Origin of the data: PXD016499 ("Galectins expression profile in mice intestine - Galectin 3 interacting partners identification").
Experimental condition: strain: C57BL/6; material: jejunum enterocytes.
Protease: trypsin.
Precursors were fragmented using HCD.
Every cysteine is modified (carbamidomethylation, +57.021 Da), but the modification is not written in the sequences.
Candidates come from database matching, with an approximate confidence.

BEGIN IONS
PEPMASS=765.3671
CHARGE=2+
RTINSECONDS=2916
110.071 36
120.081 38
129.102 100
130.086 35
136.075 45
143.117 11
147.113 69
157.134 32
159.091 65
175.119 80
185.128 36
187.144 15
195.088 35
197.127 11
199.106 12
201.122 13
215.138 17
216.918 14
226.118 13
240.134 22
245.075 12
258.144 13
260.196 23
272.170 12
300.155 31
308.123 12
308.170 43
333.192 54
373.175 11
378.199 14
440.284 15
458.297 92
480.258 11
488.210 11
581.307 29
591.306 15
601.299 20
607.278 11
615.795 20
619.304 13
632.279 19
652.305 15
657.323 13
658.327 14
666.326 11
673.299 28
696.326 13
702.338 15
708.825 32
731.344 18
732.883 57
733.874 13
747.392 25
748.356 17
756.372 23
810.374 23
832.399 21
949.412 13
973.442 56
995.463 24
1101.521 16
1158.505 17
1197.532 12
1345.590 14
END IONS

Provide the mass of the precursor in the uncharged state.
1528.720 Da, from (m/z − 1.00728) × 2.

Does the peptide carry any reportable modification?
No modification to report.

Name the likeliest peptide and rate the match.
IADEKYNDTFWK (prob. 0.99)

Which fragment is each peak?
147.11 (y1+); 333.19 (y2+); 480.26 (y3+); 581.31 (y4+); 696.33 (y5+); 810.37 (y6+); 973.44 (y7+); 1101.52 (y8+); 615.80 (y9++); 1345.59 (y10+); 673.30 (y10++); 708.83 (y11++); 185.13 (b2+); 300.16 (b3+); 949.41 (b8+); 1197.53 (b10+); 129.10 (y1-H2O+); 130.09 (y1-NH3+); 607.28 (y9-NH3++); 702.34 (b6-H2O+); 157.13 (a2+); 756.37 (precursor-H2O++); 240.13 (int EK-H2O); 245.08 (int DE); 258.14 (int EK); 120.08 (F immonium); 136.08 (Y immonium); 159.09 (W immonium)

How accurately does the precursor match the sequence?
The expected m/z is 765.3672, making the error -0.1 ppm.

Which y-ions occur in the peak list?
y1, y2, y3, y4, y5, y6, y7, y8, y9, y10 and y11.

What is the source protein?
Endoplasmin (Hsp90b1, P08113), residues 475 to 486.